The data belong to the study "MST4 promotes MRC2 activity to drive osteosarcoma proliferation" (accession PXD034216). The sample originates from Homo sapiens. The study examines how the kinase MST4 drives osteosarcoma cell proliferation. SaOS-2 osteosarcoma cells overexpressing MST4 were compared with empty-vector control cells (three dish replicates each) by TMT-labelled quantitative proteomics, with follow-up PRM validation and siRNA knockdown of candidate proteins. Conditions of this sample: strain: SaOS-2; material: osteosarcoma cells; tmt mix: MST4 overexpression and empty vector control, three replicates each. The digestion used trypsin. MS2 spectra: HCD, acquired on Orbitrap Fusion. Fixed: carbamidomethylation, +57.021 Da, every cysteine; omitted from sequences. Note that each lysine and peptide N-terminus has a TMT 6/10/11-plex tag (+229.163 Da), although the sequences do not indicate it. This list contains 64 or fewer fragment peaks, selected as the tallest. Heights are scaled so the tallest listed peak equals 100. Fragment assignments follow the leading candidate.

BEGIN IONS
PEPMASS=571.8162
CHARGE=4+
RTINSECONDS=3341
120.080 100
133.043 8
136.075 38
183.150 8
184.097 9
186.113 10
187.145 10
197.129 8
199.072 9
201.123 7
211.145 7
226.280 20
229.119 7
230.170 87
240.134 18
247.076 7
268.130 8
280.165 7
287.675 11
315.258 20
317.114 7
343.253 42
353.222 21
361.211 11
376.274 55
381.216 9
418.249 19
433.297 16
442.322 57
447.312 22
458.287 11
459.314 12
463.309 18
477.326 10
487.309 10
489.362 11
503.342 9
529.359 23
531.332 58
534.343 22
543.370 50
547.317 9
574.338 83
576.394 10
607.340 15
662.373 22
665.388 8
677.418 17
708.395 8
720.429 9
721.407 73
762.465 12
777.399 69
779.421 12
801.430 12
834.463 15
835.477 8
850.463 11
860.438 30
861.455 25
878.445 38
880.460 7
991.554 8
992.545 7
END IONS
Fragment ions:
ion	m/z
immonium C(cam)	133.043
immonium Y	136.075
tag ion	230.170
b1	361.211
y1	376.274
y2	447.312
b3	547.317
y3	607.340
y4	708.395
b6	861.455
Shortlist:
- MVSISNYPLSAALTCAK: 90%
Modified residues: only the fixed ones; Formula: C95[13C]8H172N22[15N]2O29S2; Precursor mass error: -0.7 ppm; Cleavages seen: 7 of 16; From protein: Ribosomal RNA small subunit methyltransferase NEP1 (EMG1, Q92979); Location: 216-232; Taxon: Homo sapiens; Neutral mass: 2283.236 Da; Order taken from the database: V2-S3, I4-N6, Y7-L13